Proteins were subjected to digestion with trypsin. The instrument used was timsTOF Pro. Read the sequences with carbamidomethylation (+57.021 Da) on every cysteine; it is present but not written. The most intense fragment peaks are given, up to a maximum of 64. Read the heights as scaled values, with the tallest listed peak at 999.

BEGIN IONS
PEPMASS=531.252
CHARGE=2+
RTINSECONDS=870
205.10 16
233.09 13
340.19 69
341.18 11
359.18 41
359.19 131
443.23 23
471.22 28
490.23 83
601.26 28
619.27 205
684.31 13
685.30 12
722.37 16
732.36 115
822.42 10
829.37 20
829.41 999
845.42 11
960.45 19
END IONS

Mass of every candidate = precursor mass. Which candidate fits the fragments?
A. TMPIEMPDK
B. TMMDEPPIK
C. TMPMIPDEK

Answer: A
The b and y ion matches total 8 for A, 3 for B and 4 for C.

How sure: 99%
Annotated peaks: 359.19 [y3]; 490.23 [y4]; 619.27 [y5]; 732.36 [y6]; 829.41 [y7]; 960.45 [y8]; 233.09 [b2]; 443.23 [b4]; 341.18 [y3-H2O]; 601.26 [y5-H2O]; 685.30 [b6-H2O]; 205.10 [a2]; 340.19 [internal-PIE]; 471.22 [internal-MPIE]